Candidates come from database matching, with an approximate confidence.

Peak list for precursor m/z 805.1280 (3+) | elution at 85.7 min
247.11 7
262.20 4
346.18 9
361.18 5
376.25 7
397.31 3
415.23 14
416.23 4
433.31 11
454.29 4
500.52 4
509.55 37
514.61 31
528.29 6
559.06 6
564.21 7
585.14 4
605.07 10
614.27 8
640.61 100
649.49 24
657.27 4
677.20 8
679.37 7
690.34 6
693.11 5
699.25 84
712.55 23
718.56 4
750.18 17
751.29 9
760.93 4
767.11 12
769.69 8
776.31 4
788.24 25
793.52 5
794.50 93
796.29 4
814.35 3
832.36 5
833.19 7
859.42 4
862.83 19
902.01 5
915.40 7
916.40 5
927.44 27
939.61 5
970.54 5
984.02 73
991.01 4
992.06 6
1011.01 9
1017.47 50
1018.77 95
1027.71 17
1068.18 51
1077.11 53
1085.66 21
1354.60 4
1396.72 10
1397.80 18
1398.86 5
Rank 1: [TMT6plex]-VEVGSITPLTAVPGLGEMGK[TMT6plex]
Estimated confidence: probable
Chemical formula: C102[13C]8H187N23[15N]2O32S | Mass error: -3.4 ppm | Matched intensity: 37% | Bonds covered: 9 of 19 | Source protein: Uncharacterized protein KIAA1671 (KIAA1671, Q9BY89) | Taxon: Homo sapiens | Observed mass: 2412.362 Da
Identified fragments: 640.61 (b11-H2O^2); 699.25 (b12^2); 1017.47 (y8); 509.55 (y8^2); 649.49 (b11^2); 750.18 (y5 or y13^2); 415.23 (y2-H2O); 767.11 (b14-H2O^2); 433.31 (y2); 1396.72 (b12); 605.07 (b10-H2O^2); 1011.01 (b19-H2O^2 or b19-NH3^2); 614.27 (b4); 915.40 (b7); 564.21 (y3); 376.25 (y1); 832.36 (b15^2); 991.01 (b18^2); 814.35 (b6)

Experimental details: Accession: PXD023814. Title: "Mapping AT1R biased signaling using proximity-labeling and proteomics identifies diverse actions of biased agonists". Sample: Homo sapiens. Recorded for this sample: material: cells (streptavidin-enriched proximity-labeled proteins); genotype: doxycycline-inducible AT1R-APEX overexpression; extract: biotin-streptavidin enrichment; method: TMT multiplexed labeling, Orbitrap. Digest: trypsin. Fragmented by CID. Low-resolution MS/MS; allow 0.5 m/z on fragment masses.